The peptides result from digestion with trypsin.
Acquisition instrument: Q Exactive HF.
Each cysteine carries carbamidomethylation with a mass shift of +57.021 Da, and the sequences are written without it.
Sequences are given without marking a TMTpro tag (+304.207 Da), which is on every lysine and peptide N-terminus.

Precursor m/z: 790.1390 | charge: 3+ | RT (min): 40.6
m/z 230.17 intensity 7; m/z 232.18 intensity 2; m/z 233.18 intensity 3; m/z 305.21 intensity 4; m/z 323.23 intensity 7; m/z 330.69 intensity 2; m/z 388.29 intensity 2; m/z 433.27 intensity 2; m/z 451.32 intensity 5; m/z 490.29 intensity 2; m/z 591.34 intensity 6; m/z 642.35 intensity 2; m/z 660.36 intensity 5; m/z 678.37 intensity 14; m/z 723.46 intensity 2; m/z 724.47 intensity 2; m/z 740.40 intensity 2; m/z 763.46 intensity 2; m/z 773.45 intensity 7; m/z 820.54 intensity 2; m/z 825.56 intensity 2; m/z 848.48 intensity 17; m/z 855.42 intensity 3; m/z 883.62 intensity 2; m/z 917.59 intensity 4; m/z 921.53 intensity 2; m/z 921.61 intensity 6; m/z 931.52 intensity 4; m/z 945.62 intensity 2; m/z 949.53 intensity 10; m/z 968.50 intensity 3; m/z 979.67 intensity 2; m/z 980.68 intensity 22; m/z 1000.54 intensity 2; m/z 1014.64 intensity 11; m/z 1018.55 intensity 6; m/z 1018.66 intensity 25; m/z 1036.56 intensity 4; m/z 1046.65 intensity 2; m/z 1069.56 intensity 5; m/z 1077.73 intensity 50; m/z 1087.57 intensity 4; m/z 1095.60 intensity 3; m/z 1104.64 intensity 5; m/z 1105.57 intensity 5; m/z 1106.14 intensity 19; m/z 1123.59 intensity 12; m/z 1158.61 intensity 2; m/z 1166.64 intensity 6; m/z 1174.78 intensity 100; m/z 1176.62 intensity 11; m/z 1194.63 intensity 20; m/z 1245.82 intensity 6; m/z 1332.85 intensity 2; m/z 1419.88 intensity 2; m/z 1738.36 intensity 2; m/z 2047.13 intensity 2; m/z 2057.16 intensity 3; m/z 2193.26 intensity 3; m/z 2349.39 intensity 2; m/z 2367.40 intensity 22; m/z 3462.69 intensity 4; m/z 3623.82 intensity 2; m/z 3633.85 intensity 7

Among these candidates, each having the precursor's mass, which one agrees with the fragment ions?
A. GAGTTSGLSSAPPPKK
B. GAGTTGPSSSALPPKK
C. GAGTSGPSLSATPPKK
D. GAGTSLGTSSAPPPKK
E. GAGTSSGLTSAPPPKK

Candidate D. b and y ions matched: 15 for A, 7 for B, 8 for C, 17 for D and 14 for E.

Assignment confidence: 99%
Interpreted peaks:
305.21  whole tag
433.27  b2
451.32  y1
490.29  b3
591.34  b4
660.36  b5-H2O
678.37  b5
724.47  int PPPK
773.45  b6-H2O
848.48  b7
883.62  y2
921.53  a8
931.52  b8-H2O
949.53  b8
980.68  y3
1018.55  b9-H2O
1036.56  b9
1077.73  y4
1095.60  a10
1123.59  b10
1166.64  a11
1174.78  y5
1176.62  b11-H2O
1194.63  b11
1245.82  y6
1332.85  y7
1419.88  y8